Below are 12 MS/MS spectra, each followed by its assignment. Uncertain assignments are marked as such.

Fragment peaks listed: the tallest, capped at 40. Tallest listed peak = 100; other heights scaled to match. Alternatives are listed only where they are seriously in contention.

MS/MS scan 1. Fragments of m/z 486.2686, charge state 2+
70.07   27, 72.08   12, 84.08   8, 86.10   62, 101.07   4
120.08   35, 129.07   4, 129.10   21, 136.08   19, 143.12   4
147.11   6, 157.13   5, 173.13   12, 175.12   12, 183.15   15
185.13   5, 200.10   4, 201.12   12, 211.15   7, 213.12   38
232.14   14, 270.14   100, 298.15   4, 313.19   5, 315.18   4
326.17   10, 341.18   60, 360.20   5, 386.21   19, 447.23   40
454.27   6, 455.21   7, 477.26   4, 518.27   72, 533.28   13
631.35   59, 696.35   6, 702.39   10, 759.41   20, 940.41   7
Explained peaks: 175.12 [y1 +R] | 232.14 [y2 +G] | 360.20 [y3 +Q] | 447.23 [y4 +S] | 518.27 [y5 +A] | 631.35 [y6 +L] | 702.39 [y7 +A] | 759.41 [y8 +G] | 213.12 [b2 +(+27.99)-IA] | 270.14 [b3 +G] | 341.18 [b4 +A] | 454.27 [b5 +L] | 185.13 [a2] | 313.19 [a4] | 477.26 [precursor-H2O++] | 129.07 [AG internal] | 200.10 [AGA internal] | 86.10 [immonium L/I] | 101.07 [immonium Q]
Rank 1: (+27.99)-IAGALASQGR (90%)

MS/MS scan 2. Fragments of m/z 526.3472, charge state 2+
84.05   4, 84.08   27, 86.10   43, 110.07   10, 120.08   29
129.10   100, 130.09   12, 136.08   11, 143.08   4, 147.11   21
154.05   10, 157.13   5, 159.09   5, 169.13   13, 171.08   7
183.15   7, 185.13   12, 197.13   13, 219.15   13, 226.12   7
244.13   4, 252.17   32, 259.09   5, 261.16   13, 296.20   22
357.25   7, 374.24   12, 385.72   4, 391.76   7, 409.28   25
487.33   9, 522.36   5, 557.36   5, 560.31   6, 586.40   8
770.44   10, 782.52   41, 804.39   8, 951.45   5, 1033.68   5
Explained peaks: 147.11 [y1 +K] | 261.16 [y2 +N] | 374.24 [y3 +I] | 487.33 [y4 +I] | 586.40 [y5 +V] | 782.52 [y7 +PV] | 391.76 [y7++] | 129.10 [y1-H2O] | 130.09 [y1-NH3] | 244.13 [y2-NH3] | 252.17 [b2-H2O] | 296.20 [PVV internal] | 409.28 [PVVI internal] | 522.36 [PVVII internal] | 84.08 [immonium K-NH3] | 86.10 [immonium L/I]
Rank 1: (+27.99)-IKPVVIINK (90%)

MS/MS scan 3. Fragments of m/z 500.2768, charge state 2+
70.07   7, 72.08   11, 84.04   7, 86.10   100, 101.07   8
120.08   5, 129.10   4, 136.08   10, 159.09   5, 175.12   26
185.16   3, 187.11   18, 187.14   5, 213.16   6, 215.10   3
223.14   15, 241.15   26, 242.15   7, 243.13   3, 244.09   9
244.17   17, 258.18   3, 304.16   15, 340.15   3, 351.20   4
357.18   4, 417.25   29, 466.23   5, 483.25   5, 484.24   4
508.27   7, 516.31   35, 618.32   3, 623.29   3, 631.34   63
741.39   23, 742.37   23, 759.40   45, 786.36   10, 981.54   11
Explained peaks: 175.12 [y1 +R] | 304.16 [y2 +E] | 417.25 [y3 +I] | 516.31 [y4 +V] | 631.34 [y5 +D] | 759.40 [y6 +Q] | 241.15 [b2 +(+27.99)-VL] | 484.24 [b4 +QD] | 741.39 [y6-H2O] | 742.37 [y6-NH3] | 223.14 [b2-H2O] | 351.20 [b3-H2O] | 466.23 [b4-H2O] | 213.16 [a2] | 187.11 [DV-CO internal] | 215.10 [DV internal] | 242.15 [LQ internal] | 243.13 [IE internal] | 244.09 [QD internal] | 357.18 [LQD internal] | 72.08 [immonium V] | 84.04 [immonium E-H2O] | 86.10 [immonium L/I] | 101.07 [immonium Q]
Rank 1: (+27.99)-VLQDVIER (70%)

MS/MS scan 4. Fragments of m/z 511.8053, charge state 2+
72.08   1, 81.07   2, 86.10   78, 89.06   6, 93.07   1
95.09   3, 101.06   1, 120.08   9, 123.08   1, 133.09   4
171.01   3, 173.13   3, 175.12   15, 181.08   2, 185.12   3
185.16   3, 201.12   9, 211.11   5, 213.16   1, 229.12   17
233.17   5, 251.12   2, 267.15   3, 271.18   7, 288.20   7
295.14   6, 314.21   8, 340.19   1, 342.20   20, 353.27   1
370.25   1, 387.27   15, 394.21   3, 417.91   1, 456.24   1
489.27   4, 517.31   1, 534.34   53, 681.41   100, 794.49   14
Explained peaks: 175.12 [y1 +R] | 288.20 [y2 +I] | 387.27 [y3 +V] | 534.34 [y4 +F] | 681.41 [y5 +F] | 794.49 [y6 +L] | 229.12 [b2 +(+27.99)-SL] | 342.20 [b3 +L] | 489.27 [b4 +F] | 271.18 [y2-NH3] | 370.25 [y3-NH3] | 517.31 [y4-NH3] | 211.11 [b2-H2O] | 201.12 [a2] | 314.21 [a3] | 185.16 [VI-CO internal] | 213.16 [VI internal] | 267.15 [FF-CO internal] | 295.14 [FF internal] | 394.21 [FFV internal] | 72.08 [immonium V] | 86.10 [immonium L/I] | 120.08 [immonium F]
Rank 1: (+27.99)-SLLFFVIR (85%)

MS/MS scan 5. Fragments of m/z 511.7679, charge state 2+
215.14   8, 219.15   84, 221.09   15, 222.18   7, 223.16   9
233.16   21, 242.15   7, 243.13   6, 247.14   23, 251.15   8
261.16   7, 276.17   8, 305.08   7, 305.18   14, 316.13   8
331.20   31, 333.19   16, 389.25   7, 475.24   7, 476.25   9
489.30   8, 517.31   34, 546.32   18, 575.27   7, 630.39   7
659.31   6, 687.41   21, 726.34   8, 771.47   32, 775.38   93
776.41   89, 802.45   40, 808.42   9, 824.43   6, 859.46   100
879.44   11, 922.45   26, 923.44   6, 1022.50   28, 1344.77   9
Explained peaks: 331.20 [y3 +PSK] | 575.27 [y5 +DE] | 775.38 [y7 +SL] | 922.45 [y8 +F] | 247.14 [b2 +VF] | 219.15 [a2]
Rank 1: VFSLDEPSK at M+1 (95%)

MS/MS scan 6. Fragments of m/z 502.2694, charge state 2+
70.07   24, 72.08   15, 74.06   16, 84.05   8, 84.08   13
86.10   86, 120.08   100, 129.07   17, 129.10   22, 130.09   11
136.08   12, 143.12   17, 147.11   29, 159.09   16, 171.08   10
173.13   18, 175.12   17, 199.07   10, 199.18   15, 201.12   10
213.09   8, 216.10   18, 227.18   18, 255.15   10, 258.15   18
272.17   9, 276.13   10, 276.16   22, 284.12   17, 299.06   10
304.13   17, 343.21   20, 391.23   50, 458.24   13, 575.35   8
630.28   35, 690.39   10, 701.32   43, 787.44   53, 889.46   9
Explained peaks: 147.11 [y1 +K] | 391.23 [y3 +PF] | 575.35 [y5 +AL] | 690.39 [y6 +D] | 787.44 [y7 +P] | 216.10 [b2 +TN] | 129.10 [y1-H2O] | 130.09 [y1-NH3] | 199.07 [b2-NH3] | 74.06 [a1] | 213.09 [PD internal] | 284.12 [PDA internal] | 70.07 [immonium P] | 84.08 [immonium K-NH3] | 86.10 [immonium L/I] | 120.08 [immonium F]
Rank 1: TNPDALPFK at M+1 (99%)

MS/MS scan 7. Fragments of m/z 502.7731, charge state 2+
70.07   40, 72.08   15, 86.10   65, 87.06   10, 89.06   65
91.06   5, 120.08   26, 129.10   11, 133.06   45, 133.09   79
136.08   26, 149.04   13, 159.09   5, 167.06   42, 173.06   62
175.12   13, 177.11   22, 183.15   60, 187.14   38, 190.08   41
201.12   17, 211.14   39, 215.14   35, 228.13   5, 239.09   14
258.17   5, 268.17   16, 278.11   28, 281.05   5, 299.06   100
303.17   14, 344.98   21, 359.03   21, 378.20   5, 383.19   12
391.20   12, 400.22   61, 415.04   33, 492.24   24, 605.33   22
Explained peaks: 133.06 [y1 +N] | 190.08 [y2 +G] | 400.22 [y4 +PI] | 215.14 [b2 +TL] | 378.20 [b3 +Y] | 492.24 [b4 +N] | 605.33 [b5 +I] | 173.06 [y2-NH3] | 383.19 [y4-NH3] | 187.14 [a2] | 183.15 [IP-CO internal] | 211.14 [IP internal] | 228.13 [NI internal] | 268.17 [PIG internal] | 278.11 [YN internal] | 391.20 [LYN internal] | 70.07 [immonium P] | 86.10 [immonium L/I] | 87.06 [immonium N] | 136.08 [immonium Y]
Rank 1: TLYNIPIGN (99%)

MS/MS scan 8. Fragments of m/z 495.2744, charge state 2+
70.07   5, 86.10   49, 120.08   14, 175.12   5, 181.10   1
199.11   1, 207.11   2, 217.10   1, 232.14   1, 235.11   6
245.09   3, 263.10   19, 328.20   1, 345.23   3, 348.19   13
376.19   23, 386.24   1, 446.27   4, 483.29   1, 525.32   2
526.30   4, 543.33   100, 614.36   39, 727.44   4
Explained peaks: 175.12 [y1 +R] | 232.14 [y2 +G] | 345.23 [y3 +L] | 446.27 [y4 +T] | 543.33 [y5 +P] | 614.36 [y6 +A] | 727.44 [y7 +L] | 263.10 [b2 +(+27.99)-SF] | 376.19 [b3 +L] | 328.20 [y3-NH3] | 525.32 [y5-H2O] | 526.30 [y5-NH3] | 245.09 [b2-H2O] | 235.11 [a2] | 348.19 [a3] | 181.10 [PT-H2O internal] | 199.11 [PT internal] | 70.07 [immonium P] | 86.10 [immonium L/I] | 120.08 [immonium F]
Rank 1: (+27.99)-SFLAPTLGR (85%); S(+27.99)FLAPTLGR (5%)
The fragments leave the site open.

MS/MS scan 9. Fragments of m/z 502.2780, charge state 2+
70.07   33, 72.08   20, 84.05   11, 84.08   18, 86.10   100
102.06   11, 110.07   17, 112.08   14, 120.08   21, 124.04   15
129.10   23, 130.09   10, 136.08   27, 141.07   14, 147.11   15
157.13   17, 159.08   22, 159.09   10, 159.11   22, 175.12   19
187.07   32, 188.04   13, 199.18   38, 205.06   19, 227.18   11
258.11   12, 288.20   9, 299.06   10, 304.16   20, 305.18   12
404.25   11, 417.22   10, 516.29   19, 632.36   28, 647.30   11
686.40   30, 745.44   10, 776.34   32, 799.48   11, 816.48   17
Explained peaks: 147.11 [y1 +K] | 305.18 [y3 +GT] | 404.25 [y4 +V] | 632.36 [y6 +EV] | 745.44 [y7 +I] | 816.48 [y8 +A] | 187.07 [b2 +GE] | 258.11 [b3 +A] | 129.10 [y1-H2O] | 130.09 [y1-NH3] | 159.08 [a2] | 72.08 [immonium V] | 84.05 [immonium E-H2O] | 84.08 [immonium K-NH3] | 86.10 [immonium L/I] | 102.06 [immonium E]
Rank 1: GEAIEVVGTK at M+1 (99%)

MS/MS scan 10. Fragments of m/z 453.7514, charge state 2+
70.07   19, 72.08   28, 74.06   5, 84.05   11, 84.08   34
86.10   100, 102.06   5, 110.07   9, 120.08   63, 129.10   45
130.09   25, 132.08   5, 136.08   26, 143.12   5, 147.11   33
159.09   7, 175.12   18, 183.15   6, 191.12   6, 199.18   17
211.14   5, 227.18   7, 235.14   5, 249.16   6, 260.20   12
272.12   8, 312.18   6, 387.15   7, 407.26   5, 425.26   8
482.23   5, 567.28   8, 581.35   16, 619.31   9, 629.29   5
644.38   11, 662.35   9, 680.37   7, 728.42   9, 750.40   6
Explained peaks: 147.11 [y1 +K] | 260.20 [y2 +I] | 407.26 [y3 +F] | 750.40 [y6 +DDL] | 272.12 [b2 +(+27.99)-KD] | 387.15 [b3 +D] | 130.09 [y1-NH3] | 482.23 [b4-H2O] | 629.29 [b5-H2O] | 129.10 [a1] | 84.08 [immonium K-NH3] | 86.10 [immonium L/I] | 120.08 [immonium F]
Rank 1: (+27.99)-KDDLFIK (70%); K(+27.99)DDLFIK (15%)
The fragments leave the site open.

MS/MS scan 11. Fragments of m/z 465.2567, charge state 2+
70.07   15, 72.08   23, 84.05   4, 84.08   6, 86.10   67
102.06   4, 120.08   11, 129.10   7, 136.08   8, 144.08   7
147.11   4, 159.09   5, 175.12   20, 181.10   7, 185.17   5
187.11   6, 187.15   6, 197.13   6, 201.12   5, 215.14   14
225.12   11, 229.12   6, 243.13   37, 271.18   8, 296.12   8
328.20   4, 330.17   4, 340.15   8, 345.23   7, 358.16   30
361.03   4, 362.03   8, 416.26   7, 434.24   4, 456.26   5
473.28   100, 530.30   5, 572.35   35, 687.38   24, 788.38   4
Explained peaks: 175.12 [y1 +R] | 345.23 [y3 +GL] | 416.26 [y4 +A] | 473.28 [y5 +G] | 572.35 [y6 +V] | 687.38 [y7 +D] | 243.13 [b2 +(+27.99)-TL] | 358.16 [b3 +D] | 271.18 [y2-NH3] | 328.20 [y3-NH3] | 225.12 [b2-H2O] | 340.15 [b3-H2O] | 102.06 [a1] | 215.14 [a2] | 330.17 [a3] | 456.26 [precursor-H2O++] | 201.12 [LD-CO internal] | 229.12 [LD internal] | 72.08 [immonium V] | 86.10 [immonium L/I]
Rank 1: (+27.99)-TLDVGAGLR (80%); T(+27.99)LDVGAGLR (5%)
The fragments leave the site open.

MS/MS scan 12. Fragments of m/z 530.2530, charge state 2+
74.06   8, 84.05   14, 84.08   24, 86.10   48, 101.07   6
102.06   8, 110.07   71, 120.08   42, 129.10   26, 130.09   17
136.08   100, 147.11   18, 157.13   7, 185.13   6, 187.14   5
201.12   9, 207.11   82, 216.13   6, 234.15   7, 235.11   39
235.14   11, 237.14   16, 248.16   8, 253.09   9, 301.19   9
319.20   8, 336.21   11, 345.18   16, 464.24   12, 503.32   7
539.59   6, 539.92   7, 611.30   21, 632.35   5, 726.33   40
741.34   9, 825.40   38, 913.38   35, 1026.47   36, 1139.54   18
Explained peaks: 147.11 [y1 +K] | 234.15 [y2 +S] | 464.24 [y4 +TT(+27.99)] | 611.30 [y5 +F] | 726.33 [y6 +D] | 825.40 [y7 +V] | 235.11 [b2 +AY] | 129.10 [y1-H2O] | 130.09 [y1-NH3] | 216.13 [y2-H2O] | 345.18 [y3-H2O] | 207.11 [a2] | 74.06 [immonium T] | 84.08 [immonium K-NH3] | 120.08 [immonium F] | 136.08 [immonium Y]
Rank 1: AYVDFTT(+27.99)SK (70%); AYVDFT(+27.99)TSK (20%)
The fragments leave the site open.

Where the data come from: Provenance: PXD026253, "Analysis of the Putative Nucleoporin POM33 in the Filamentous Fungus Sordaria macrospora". The sample under study is from Sordaria macrospora. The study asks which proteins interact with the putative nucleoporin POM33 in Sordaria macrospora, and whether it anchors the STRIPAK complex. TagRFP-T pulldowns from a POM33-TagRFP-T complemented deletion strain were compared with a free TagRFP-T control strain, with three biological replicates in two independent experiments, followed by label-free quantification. The sample was digested using trypsin. Data were collected on Q Exactive HF. Multiply charged fragments may be listed at their singly charged m/z, since the data were charge-deconvoluted.